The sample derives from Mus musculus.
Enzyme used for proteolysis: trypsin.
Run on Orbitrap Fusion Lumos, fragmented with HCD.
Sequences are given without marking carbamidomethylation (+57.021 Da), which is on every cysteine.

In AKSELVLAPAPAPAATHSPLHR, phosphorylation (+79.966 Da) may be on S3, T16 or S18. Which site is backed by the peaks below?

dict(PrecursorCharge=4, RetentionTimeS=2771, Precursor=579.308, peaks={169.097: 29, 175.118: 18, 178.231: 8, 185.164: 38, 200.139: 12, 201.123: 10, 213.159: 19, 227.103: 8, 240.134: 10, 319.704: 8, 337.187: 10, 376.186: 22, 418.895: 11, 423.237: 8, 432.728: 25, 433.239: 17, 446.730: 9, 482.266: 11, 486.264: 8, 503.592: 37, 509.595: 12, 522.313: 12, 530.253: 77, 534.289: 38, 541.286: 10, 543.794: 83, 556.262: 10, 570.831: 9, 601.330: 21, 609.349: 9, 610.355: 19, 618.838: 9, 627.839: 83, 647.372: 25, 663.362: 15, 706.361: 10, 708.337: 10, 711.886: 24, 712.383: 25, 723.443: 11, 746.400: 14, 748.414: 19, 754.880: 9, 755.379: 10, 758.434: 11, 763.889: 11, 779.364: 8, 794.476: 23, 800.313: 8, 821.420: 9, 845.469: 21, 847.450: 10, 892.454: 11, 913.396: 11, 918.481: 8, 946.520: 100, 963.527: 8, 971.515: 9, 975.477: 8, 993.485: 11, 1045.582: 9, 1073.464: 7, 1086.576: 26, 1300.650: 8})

It is S3, and not T16, that fits y10^2 at 543.794, y12^2 at 627.839 and y10 at 1086.576. The signal assigned to y10^2 at 543.794, y12^2 at 627.839 and y10 at 1086.576 is compatible with S3 and not with S18. S3 is the modified position, so the peptide reads AKS[Phospho]ELVLAPAPAPAATHSPLHR.

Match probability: 99%
Matched peaks:
175.118 → y1
200.139 → b2
240.134 → internal APA
337.187 → internal APAP
418.895 → y12^3
446.730 → b8^2
486.264 → y9-H2O^2
522.313 → y4
543.794 → y10^2
609.349 → y5
610.355 → b6-H3PO4
618.838 → y12-H2O^2
627.839 → y12^2
663.362 → y13^2
708.337 → b6
711.886 → y14^2
712.383 → y14^2 13C
723.443 → b7-H3PO4
746.400 → y6
794.476 → b8-H3PO4
821.420 → b7
847.450 → y7
892.454 → b8
918.481 → y8
971.515 → b9-H2O
1086.576 → y10